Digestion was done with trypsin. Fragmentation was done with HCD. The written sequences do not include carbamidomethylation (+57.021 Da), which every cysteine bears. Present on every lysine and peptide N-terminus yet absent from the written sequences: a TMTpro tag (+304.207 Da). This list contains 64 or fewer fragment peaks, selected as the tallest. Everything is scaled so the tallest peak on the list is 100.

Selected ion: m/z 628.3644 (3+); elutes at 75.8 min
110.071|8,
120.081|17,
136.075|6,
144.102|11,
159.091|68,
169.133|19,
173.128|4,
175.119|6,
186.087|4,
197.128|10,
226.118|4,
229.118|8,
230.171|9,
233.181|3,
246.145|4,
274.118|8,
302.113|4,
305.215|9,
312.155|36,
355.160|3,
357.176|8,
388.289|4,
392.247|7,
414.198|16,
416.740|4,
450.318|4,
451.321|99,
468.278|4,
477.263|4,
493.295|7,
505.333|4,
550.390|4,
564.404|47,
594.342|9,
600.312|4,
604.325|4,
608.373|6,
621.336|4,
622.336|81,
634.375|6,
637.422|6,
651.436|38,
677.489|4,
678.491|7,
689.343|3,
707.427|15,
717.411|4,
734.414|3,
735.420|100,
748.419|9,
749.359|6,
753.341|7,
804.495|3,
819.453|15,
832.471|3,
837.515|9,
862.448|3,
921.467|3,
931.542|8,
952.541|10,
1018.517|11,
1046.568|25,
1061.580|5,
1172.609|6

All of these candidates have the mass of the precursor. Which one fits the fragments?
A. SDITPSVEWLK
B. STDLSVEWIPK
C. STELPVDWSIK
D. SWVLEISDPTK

C.

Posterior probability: 0.99
Peak annotations:
451.32 → y1
564.40 → y2
651.44 → y3
837.52 → y4
952.54 → y5
392.25 → b1
493.30 → b2
622.34 → b3
735.42 → b4
832.47 → b5
931.54 → b6
1046.57 → b7
604.33 → b3-H2O
717.41 → b4-H2O
594.34 → a3
707.43 → a4
169.13 → internal PV-CO
197.13 → internal PV
274.12 → internal WS
302.11 → internal DW
312.16 → internal PVD
159.09 → immonium W
305.22 → cleaved tag